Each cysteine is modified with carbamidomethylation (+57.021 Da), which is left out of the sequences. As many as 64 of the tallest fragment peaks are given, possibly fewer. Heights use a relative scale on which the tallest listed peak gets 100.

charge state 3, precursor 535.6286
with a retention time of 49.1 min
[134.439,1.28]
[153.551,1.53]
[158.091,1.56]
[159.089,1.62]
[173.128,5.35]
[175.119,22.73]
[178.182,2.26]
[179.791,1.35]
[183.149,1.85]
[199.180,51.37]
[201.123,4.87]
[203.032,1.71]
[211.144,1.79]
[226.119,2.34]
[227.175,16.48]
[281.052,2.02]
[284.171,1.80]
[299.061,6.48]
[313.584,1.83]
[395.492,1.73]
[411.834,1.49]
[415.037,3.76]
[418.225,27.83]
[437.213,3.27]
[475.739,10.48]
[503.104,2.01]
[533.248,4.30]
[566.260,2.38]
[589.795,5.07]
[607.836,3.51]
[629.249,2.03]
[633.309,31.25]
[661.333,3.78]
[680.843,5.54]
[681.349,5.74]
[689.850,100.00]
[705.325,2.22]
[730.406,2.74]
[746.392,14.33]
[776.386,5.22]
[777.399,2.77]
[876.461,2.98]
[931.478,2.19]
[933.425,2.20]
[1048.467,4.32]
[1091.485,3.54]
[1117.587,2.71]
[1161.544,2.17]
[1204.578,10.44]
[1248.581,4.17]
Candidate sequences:
1. IIISLDDLREFDR 0.99
Elemental formula: C71H117N19O23
Mass error: +4.4 ppm
Explained intensity: 80%
Backbone bonds with an ion: 10 of 12
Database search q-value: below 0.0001
Measured neutral mass: 1603.864 Da
Residues whose order the peaks leave open: L8-R9, F11-D12
Identified fragments: 175.119: y1, 437.213: y3, 566.260: y4, 418.225: y6^2, 475.739: y7^2, 533.248: y8^2, 589.795: y9^2, 633.309: y10^2, 689.850: y11^2, 746.392: y12^2, 227.175: b2, 158.091: y1-17, 705.325: y5-17, 1048.467: y8-17, 1161.544: y9-17, 1248.581: y10-17, 680.843: y11-18^2, 199.180: a2, 173.128: internal IS-28, 201.123: internal IS, 681.349: y11-18^2 isotope

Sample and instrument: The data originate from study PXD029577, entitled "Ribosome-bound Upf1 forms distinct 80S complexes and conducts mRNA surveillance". The sample material stems from Saccharomyces cerevisiae. The sample: method: Orbitrap Fusion Lumos, C-terminal FLAG tag dataset. Enzyme: trypsin.